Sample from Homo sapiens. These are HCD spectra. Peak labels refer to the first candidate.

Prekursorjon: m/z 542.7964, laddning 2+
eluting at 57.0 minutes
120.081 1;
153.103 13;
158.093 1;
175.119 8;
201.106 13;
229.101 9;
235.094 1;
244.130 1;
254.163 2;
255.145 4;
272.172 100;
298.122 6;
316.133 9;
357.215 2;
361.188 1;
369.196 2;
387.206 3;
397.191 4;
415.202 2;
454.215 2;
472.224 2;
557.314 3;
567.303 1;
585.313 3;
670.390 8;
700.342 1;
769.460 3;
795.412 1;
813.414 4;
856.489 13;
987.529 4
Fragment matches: 175.119 = y1, 272.172 = y2, 670.390 = y6, 769.460 = y7, 856.489 = y8, 987.529 = y9, 229.101 = b2, 316.133 = b3, 415.202 = b4, 472.224 = b5, 585.313 = b6, 813.414 = b8, 158.093 = y1-NH3, 254.163 = y2-H2O, 255.145 = y2-NH3, 298.122 = b3-H2O, 397.191 = b4-H2O, 454.215 = b5-H2O, 567.303 = b6-H2O, 795.412 = b8-H2O, 201.106 = a2, 387.206 = a4, 557.314 = a6, 244.130 = int(SVG), 357.215 = int(SVGI)
ID: PMSVGIIDPR, probability 99%
PTMs: none
Mass error: +3.3 ppm
Intensity explained: 92%
Backbone bonds with an ion: 8 of 9
Taxon: Homo sapiens
Precursor neutral mass: 1083.578 Da